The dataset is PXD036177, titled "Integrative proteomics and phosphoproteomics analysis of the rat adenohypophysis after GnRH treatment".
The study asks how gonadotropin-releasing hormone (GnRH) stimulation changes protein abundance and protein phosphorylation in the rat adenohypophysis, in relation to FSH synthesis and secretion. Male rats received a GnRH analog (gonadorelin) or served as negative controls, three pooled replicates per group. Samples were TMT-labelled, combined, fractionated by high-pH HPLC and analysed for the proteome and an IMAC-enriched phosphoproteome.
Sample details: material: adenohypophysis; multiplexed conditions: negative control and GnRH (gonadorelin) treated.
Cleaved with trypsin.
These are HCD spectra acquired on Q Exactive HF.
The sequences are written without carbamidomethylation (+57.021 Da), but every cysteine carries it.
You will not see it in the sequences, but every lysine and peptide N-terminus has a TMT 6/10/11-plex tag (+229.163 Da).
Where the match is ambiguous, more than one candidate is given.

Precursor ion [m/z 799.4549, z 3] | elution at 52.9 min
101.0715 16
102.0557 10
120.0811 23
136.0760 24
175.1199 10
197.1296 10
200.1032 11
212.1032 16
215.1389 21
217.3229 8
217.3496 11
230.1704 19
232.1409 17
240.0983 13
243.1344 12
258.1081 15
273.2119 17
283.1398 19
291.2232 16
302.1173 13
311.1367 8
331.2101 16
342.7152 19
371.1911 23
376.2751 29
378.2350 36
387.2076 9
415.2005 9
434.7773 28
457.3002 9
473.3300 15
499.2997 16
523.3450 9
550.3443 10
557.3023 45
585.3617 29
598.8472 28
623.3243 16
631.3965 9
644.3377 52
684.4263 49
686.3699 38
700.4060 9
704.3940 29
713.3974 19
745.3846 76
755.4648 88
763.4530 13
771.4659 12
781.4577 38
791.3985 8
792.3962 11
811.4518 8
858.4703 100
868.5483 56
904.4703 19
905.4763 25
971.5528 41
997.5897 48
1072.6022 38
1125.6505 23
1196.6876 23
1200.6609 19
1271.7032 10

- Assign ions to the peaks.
  175.1199 [y1 +R], 232.1409 [y2 +G], 331.2101 [y3 +V], 557.3023 [y5 +PE], 644.3377 [y6 +S], 745.3846 [y7 +T], 858.4703 [y8 +L], 971.5528 [y9 +I], 1072.6022 [y10 +T], 1200.6609 [y11 +Q], 1271.7032 [y12 +A], 457.3002 [b2 +NL], 585.3617 [b3 +Q], 684.4263 [b4 +V], 755.4648 [b5 +A], 868.5483 [b6 +L], 997.5897 [b7 +E], 1125.6505 [b8 +Q], 1196.6876 [b9 +A], 197.1296 [int(TI-18)], 200.1032 [int(QA)], 215.1389 [int(TI)], 240.0983 [int(EQ-18)], 243.1344 [int(LE)], 258.1081 [int(EQ)], 371.1911 [int(LEQ)], 101.0715 [immonium Q], 102.0557 [immonium E], 230.1704 [cleaved tag]

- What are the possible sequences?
  NLQVALEQAQTILTSPEVGR (99%)

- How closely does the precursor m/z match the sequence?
  Theory gives m/z 799.4497; the error is then +6.5 ppm.

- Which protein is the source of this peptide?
  Spectrin repeat containing nuclear envelope protein 1 (Syne1, A0ABK0LEP2), residues 5631 to 5650.

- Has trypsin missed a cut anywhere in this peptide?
  Zero.